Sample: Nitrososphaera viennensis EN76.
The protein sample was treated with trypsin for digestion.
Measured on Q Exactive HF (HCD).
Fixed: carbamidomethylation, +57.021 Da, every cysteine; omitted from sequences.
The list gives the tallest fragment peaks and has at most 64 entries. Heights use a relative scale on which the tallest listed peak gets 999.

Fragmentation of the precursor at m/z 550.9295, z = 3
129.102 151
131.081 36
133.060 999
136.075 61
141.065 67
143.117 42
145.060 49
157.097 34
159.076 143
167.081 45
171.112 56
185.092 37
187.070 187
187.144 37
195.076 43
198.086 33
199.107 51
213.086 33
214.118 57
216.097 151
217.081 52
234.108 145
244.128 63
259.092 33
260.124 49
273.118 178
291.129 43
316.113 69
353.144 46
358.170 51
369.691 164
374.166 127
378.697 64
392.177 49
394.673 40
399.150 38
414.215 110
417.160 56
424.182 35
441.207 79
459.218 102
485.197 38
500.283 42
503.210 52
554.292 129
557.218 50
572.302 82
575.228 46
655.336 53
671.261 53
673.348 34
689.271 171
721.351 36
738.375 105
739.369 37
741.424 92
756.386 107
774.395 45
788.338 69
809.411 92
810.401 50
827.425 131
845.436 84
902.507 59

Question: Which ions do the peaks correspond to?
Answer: internal GV-CO (129.102), internal TG-CO (131.081), y1 (133.060), internal TG-H2O (141.065), internal AV-CO (143.117), b2 (145.060), internal GV (157.097), internal TG (159.076), internal AV (171.112), internal GE (187.070), internal VN (214.118), y2-H2O (216.097), y2-NH3 (217.081), y2 (234.108), b3 (244.128), internal EE (259.092), internal TGT (260.124), y3-H2O (273.118), y3 (291.129), internal GEE (316.113), b4 (358.170), y4-H2O (374.166), y4 (392.177), internal GEET (417.160), b5-H2O (441.207), b5 (459.218), y5-H2O (503.210), b6-H2O (554.292), b6 (572.302), b7-H2O (655.336), b7 (673.348), y7-H2O (689.271), b8-H2O (756.386), b8 (774.395), y8-H2O (788.338), b9-H2O (827.425), b9 (845.436)

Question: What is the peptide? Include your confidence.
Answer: SGVNTLTTAVGEETGTN
Confidence: 99%

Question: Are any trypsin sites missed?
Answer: None present.

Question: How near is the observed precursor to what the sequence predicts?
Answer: We calculate m/z 550.9321, so the error is -4.7 ppm.